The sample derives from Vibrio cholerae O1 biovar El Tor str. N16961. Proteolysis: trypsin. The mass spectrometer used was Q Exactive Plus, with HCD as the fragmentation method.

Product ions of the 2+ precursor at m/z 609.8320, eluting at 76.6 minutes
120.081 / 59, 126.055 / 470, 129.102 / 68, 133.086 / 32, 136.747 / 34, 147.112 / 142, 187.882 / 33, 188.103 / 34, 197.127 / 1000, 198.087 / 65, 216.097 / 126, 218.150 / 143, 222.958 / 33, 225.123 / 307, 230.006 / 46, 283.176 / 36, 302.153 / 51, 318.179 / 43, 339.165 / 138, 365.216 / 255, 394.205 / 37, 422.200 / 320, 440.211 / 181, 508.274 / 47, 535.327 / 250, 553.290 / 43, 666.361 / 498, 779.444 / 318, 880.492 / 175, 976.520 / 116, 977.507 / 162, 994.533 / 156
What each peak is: 120.081 F immonium | 126.055 b1 | 129.102 y1-H2O | 147.112 y1 | 188.103 int(NT-CO) | 197.127 a2 | 198.087 int(NT-H2O) | 216.097 int(NT) | 218.150 y2 | 225.123 b2 | 302.153 int(IMG) | 318.179 int(GLF) | 339.165 b3 | 365.216 y3 | 422.200 b4-H2O | 440.211 b4 | 535.327 y5 | 553.290 b5 | 666.361 y6 | 779.444 y7 | 880.492 y8 | 976.520 y9-H2O | 977.507 y9-NH3 | 994.533 y9
Best match: [Formyl]-PVNTIMGLFAK (prob. 0.85)
PTMs: formylation on the N-terminus | Mass error: +1.3 ppm | Intensity explained: 94% | Bonds covered: 9 of 10 | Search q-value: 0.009 | From protein: Phosphate transport regulator (VC_2441, Q9KPD1) | Neutral mass: 1217.649 Da